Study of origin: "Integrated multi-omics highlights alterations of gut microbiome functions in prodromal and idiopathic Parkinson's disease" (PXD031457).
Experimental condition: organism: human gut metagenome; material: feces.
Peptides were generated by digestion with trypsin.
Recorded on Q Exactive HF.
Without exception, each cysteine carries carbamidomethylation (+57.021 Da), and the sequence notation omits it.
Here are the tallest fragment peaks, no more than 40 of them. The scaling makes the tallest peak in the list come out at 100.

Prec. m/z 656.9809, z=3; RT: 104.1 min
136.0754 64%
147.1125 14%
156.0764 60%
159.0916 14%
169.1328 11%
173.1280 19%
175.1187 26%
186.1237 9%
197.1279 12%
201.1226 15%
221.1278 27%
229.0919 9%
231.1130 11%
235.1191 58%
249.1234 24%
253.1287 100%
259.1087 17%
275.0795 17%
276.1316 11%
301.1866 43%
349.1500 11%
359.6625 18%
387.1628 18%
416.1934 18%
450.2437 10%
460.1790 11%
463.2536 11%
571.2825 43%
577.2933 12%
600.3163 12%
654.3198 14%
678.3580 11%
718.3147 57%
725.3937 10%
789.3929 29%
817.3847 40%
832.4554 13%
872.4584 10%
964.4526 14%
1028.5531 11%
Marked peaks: 253.1287 y2, 136.0754 Y immonium, 156.0764 y1, 235.1191 y2-H2O, 718.3147 b6, 571.2825 b5, 817.3847 b7, 789.3929 a7, 416.1934 y3, 359.6625 b6^2, 387.1628 b3, 964.4526 b8, 654.3198 b6-CH4SO, 600.3163 y5, 349.1500 internal NYA, 276.1316 internal FQ
ID: DRDIAM(ox)VFQNYALYPH [99%]
Formula: C89H129N23O26S
Precursor error: +0.5 ppm
Explained intensity: 61%
Neutral mass: 1967.921 Da
Peptide ends: one end was not made by the enzyme
Order taken from the database: D1-D3, I4-A5, Q9-Y11, A12-L13